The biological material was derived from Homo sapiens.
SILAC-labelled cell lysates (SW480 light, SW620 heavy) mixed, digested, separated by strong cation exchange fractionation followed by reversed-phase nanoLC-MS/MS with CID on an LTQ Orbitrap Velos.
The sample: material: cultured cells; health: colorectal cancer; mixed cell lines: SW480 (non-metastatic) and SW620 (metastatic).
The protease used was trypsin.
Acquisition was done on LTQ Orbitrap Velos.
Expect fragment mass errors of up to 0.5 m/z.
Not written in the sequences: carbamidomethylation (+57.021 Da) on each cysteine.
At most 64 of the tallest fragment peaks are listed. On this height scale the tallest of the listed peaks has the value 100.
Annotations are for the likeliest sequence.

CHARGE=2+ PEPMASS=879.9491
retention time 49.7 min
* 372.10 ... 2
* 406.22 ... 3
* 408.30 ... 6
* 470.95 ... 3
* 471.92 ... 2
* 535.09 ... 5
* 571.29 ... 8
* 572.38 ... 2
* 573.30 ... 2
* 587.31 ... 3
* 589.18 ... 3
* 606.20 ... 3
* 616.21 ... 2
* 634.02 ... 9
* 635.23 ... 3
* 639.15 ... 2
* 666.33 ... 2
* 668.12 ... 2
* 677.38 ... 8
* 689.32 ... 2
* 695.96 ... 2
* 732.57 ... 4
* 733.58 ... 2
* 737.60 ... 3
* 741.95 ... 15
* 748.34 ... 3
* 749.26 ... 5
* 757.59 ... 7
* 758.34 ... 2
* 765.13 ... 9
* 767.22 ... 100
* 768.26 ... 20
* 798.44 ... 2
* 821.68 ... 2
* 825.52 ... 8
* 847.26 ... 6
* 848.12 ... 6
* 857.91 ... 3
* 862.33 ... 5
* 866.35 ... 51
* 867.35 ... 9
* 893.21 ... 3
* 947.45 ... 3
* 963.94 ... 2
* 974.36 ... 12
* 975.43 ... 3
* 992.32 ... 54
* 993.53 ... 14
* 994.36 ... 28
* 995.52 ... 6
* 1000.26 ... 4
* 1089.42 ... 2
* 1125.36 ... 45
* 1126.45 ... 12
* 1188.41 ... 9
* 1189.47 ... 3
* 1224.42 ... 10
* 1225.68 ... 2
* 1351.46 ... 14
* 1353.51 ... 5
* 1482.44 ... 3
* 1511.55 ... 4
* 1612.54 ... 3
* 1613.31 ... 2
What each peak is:
767.22 → y6
866.35 → y7 +V
994.36 → y8 +K
1125.36 → y9 +M
1224.42 → y10 +V
1353.51 → y11 +E
677.38 → y11++
1482.44 → y12 +E
741.95 → y12++
535.09 → b4
634.02 → b5 +V
765.13 → b6 +M
893.21 → b7 +K
992.32 → b8 +V
1089.42 → b9 +P
1188.41 → b10 +V
1351.46 → b11 +Y
1511.55 → b12 +C
1612.54 → b13 +T
749.26 → y6-H2O
616.21 → b5-H2O
974.36 → b8-H2O
606.20 → a5
768.26 → y6 isotope
867.35 → y7 isotope
995.52 → y8 isotope
1126.45 → y9 isotope
1189.47 → b10 isotope
Leading candidate: YLEEVMKVPVYCTK [99%]
Mods: only the fixed ones; Elemental formula: C80H127N17O23S2; Bonds covered: 12 of 13; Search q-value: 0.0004; Species: Homo sapiens; Order not shown by the fragments: Y1-L2